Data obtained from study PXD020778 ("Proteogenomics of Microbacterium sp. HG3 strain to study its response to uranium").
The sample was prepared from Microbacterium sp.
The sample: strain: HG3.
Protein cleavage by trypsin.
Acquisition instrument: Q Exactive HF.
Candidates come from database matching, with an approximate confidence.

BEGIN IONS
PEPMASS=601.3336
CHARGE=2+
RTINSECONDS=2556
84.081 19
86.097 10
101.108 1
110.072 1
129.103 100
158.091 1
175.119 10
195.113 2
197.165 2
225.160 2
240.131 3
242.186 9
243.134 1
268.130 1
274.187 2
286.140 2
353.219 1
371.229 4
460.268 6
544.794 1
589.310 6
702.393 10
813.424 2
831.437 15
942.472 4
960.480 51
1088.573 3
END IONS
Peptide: LKEELEWVR [99%]
Mods: none; Chemical formula: C55H88N14O16; Monoisotopic mass: 1200.6503 Da; Bonds covered: 8 of 8; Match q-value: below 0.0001; Precursor neutral mass: 1200.653 Da
Marked peaks: 84.081 is Imm-K-NH3; 86.097 is Imm-L/I; 101.108 is Imm-K; 158.091 is y1-NH3; 175.119 is y1; 225.160 is b2-NH3; 242.186 is b2; 243.134 is int(EL); 274.187 is y2; 353.219 is b3-H2O; 371.229 is b3; 460.268 is y3; 544.794 is y8^2; 589.310 is y4; 702.393 is y5; 813.424 is y6-H2O; 831.437 is y6; 942.472 is y7-H2O; 960.480 is y7; 1088.573 is y8